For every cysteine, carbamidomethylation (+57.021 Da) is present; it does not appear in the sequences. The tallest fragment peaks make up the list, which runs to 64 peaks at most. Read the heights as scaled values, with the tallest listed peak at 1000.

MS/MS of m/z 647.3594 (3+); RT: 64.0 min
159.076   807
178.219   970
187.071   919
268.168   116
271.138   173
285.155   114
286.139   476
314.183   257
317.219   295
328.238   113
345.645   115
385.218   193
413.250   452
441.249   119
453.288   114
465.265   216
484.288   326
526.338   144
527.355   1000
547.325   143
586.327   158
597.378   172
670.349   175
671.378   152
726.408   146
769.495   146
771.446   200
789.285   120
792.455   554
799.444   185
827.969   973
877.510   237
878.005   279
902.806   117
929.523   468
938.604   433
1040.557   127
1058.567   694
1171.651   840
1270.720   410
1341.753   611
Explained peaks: 317.219 [y_3 +GIK], 527.355 [y_5 +PL], 769.495 [y_6 +K(+114.04)], 929.523 [y_7 +C], 465.265 [y_7 2+], 1058.567 [y_8 +E], 1171.651 [y_9 +L], 586.327 [y_9 2+], 1270.720 [y_10 +V], 1341.753 [y_11 +A], 671.378 [y_11 2+], 792.455 [y_12 2+ +K(+114.04)], 827.969 [y_13 2+ +A], 877.510 [y_14 2+ +V], 187.071 [b_2 +DA], 286.139 [b_3 +V], 670.349 [b_6 +AK(+114.04)A], 385.218 [b_7 2+ +V], 1040.557 [y_8-H2O], 159.076 [a_2], 314.183 [int(AK(+114.04))], 413.250 [int(VAK(+114.04))], 484.288 [int(AVAK(+114.04))], 526.338 [int(K(+114.04)AVL)], 878.005 [y_14 2+ isotope]
Interpretation: DAVAK(+114.04)AVLECK(+114.04)PLGIK (fairly high)
Modifications: a diglycine remnant of ubiquitin on K5 and a diglycine remnant of ubiquitin on K11
Formula: C84H146N24O26S
Explained intensity: 77%
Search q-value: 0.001
Neutral mass: 1939.056 Da
Order taken from the database: D1-A2, P12-L13, G14-K16

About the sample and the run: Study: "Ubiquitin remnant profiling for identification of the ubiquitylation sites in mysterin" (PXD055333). The sample was sourced from Homo sapiens. Recorded for this sample: strain: HEK293T; material: cells; genotype: mysterin RING finger and RZ finger mutant (H4014N/H4509A) overexpression; extract: K-ε-GG ubiquitin remnant peptide enrichment. The peptides result from digestion with trypsin. Instrument and fragmentation method: Orbitrap Fusion Lumos, HCD.